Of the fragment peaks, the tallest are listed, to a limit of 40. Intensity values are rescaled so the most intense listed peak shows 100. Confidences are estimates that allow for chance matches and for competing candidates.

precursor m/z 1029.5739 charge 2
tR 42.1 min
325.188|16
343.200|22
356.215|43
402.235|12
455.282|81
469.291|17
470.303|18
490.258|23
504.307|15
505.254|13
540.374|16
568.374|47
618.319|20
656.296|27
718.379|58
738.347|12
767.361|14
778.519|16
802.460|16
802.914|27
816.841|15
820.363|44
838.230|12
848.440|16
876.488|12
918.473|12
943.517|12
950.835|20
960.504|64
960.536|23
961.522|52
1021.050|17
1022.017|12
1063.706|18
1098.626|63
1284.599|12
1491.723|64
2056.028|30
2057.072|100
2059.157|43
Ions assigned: 325.188 is b3-H2O, 343.200 is b3, 490.258 is b4, 618.319 is b5, 960.504 is b8, 1021.050 is precursor-NH3++, 1098.626 is y11
Proposed peptide: (+57.02)-VSVFQTQLPSLGAGLLQSR, 0.40; or anything else, 0.60
Precursor neutral mass: 2057.133 Da

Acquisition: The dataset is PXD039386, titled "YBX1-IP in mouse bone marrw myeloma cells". The sample was prepared from Mus musculus. Cell lysis, YBX1 immunoprecipitation, SDS-PAGE, in-gel reduction (DTT), alkylation (iodoacetamide) and trypsin digestion, peptide extraction with acetonitrile/formic acid; LC-MS/MS on Q Exactive HF. Experimental condition: material: bone marrow myeloma cells; treatment: immunoprecipitation with anti-YBX1 antibody; extract: YBX1 immunoprecipitate, in-gel trypsin digest. Protease for the digest: trypsin. The fragmentation method was CID, and the measurements were made on Q Exactive HF.